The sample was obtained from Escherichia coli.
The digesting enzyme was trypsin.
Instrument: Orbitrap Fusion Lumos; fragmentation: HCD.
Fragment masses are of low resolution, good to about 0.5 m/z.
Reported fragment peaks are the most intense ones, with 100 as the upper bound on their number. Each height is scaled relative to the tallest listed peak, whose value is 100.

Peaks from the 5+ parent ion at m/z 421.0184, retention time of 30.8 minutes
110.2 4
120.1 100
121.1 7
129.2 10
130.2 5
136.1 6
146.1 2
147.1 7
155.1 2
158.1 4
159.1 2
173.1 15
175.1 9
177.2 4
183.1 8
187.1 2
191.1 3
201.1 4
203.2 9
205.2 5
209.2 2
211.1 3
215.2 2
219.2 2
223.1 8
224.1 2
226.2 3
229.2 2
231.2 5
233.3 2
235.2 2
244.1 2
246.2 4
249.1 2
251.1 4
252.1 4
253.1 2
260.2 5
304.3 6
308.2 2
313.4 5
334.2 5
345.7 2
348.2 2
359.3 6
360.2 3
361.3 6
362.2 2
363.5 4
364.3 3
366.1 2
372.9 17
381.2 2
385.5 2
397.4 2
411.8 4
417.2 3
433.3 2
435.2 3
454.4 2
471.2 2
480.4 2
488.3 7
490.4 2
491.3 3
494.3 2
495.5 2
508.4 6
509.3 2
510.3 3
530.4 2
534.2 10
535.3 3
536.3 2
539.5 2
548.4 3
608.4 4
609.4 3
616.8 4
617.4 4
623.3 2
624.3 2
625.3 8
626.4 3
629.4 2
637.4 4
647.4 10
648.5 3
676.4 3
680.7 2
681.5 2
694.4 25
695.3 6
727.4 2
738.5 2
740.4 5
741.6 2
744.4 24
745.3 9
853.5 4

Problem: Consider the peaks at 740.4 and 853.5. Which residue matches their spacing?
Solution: Between the peaks lies a gap of 113.1, matching leucine or isoleucine (L/I), for which the residue mass is 113.1.

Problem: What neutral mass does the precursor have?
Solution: It is 2100.056 Da, since (m/z − 1.00728) × 5 gives that value.

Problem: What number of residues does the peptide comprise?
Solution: Length: 17 residues.

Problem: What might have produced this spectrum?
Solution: FMSLFDKHNKLDHEIAR
Probability: 0.99

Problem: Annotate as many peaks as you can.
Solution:
110.2 → imm H
120.1 → imm F
175.1 → y1
246.2 → y2
251.1 → a2
359.3 → y3
366.1 → b3
488.3 → y4
625.3 → y5
740.4 → y6
741.6 → y6 M+1
853.5 → y7

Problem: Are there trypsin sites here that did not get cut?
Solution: Total missed: 2 (after K7 and K10).

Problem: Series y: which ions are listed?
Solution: y1, y2, y3, y4, y5, y6 and y7.

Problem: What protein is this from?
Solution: Uncharacterized protein YdcH (ydcH, P0ACW6), residues 19 to 35.

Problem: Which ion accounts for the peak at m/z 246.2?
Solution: m/z 246.2, ion y2, the last 2 residues (AR), charge 1+.